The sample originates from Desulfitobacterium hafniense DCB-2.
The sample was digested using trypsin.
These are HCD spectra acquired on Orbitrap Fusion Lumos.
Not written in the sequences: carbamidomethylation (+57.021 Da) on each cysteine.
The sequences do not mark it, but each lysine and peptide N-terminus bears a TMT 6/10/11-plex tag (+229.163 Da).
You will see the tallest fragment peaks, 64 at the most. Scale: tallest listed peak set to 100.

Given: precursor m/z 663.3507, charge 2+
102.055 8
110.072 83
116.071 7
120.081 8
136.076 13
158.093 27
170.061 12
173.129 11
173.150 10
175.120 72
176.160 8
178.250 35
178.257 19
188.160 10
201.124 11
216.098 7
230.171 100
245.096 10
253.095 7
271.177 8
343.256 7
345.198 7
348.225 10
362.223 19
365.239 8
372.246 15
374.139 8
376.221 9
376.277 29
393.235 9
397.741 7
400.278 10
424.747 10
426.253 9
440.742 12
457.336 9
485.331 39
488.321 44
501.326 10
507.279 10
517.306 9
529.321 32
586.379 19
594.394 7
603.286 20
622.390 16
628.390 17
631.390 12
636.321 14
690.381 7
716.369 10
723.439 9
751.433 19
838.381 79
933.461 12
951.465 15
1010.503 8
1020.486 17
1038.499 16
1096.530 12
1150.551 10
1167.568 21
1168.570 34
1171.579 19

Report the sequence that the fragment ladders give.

Precursor m/z 663.3507 at 2+ works out to 1324.687 Da neutral mass.

y ladder from the C-terminus, baseline water + proton = 19.018:
y1 175.120: +156.102 = R
y? 488.321: +313.201 = unidentified residues
y? 690.381: +202.060 = perhaps A + M, or D + S (order unknown)
y? 933.461: +243.080 = perhaps D + Q, or E + N (order unknown)
What remains between the final y ion and the whole peptide (MH+)? 392.23 = Y with the terminal +229.16

b ions in order from the N-terminus, measured from a proton (1.007):
b1 393.235: +392.228 = Y with the terminal +229.16
b2 507.279: +114.044 = N
b3 636.321: +129.042 = E
b5 838.381: +202.060 = perhaps A + M, or D + S (order unknown)
b6 951.465: +113.084 = L/I
b7 1038.499: +87.034 = S
(MH+ - H2O) less the final b ion: 269.18 = perhaps L/I + R (order unknown)

b 1038.499 plus y 175.120 differs from the neutral mass plus two protons by 113.08 = L/I

Together the steps give YNE[202.060 Da]LSLR, with each open stretch written as its mass. Leu and Ile weigh the same, so both are written L.

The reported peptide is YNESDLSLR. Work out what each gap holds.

The gap of 202.060 is SD, calculated 202.059.
Whole peptide: calculated 1324.683 Da, measured 1324.687.

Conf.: very strong, 99%
Ions assigned: 102.055 imm(E), 136.076 imm(Y), 158.093 y1-NH3, 175.120 y1, 230.171 tag ion, 271.177 y2-NH3, 365.239 a1, 393.235 b1, 488.321 y4, 507.279 b2, 636.321 b3, 690.381 y6, 838.381 b5, 933.461 y8, 951.465 b6, 1010.503 a7, 1020.486 b7-H2O, 1038.499 b7